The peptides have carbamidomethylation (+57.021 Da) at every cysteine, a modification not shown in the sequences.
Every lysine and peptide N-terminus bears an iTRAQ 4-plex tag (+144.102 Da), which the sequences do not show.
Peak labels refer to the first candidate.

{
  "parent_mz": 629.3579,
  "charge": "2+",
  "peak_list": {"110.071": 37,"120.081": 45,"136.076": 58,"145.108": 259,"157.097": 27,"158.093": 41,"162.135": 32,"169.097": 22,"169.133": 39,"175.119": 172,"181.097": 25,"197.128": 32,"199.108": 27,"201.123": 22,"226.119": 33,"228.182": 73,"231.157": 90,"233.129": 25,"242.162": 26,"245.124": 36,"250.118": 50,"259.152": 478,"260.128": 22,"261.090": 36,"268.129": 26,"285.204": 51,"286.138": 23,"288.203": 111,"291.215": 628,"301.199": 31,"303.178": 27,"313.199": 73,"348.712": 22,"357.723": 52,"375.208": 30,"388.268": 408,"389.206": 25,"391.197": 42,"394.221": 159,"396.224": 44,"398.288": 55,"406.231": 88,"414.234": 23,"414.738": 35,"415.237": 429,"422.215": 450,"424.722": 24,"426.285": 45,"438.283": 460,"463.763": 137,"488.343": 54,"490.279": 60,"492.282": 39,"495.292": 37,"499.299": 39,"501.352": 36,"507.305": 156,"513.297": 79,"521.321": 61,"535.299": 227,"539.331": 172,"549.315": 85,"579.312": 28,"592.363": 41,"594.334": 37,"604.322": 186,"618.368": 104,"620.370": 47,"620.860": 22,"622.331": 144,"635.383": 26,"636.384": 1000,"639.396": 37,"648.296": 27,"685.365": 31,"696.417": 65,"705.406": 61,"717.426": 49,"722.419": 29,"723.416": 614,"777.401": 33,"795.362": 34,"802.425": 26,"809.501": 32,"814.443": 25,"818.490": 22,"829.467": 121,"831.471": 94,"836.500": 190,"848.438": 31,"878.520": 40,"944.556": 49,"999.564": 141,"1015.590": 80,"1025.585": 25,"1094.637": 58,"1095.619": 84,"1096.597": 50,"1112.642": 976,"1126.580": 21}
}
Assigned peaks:
y1+ +K	291.215
y2+ +F	438.283
y3+ +T	539.331
y4+ +P	636.384
y5+ +S	723.416
y6+ +L	836.500
y7+ +Y	999.564
b1+ +N	259.152
b2+ +Y	422.215
b3+ +L	535.299
b4+ +S	622.331
y3-H2O+	521.321
y4-H2O+	618.368
y5-H2O+	705.406
y6-H2O+	818.490
b4-H2O+	604.322
b6-H2O+	802.425
a1+	231.157
a2+	394.221
a3+	507.305
a4+	594.334
internal-PT-H2O	181.097
internal-PT	199.108
internal-LS	201.123
internal-SPT-H2O	268.129
internal-SPT	286.138
Imm-F	120.081
Imm-Y	136.076
cleaved tag	145.108
Candidate sequences: {"NYLSPTFK": "99%"}
Formula: C54[13C]6H92N12[15N]2O15; Theoretical neutral mass: 1256.7009 Da; Error: +0.3 ppm; Explained intensity: 54%; Cleavages seen: 7 of 7; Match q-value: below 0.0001; Neutral mass: 1256.701 Da

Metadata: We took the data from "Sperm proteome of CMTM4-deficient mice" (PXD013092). Derived from Mus musculus. Recorded for this sample: material: sperm; itraq mix: Cmtm4 knockout and wild type. Enzyme: trypsin. Instrument used: Q Exactive.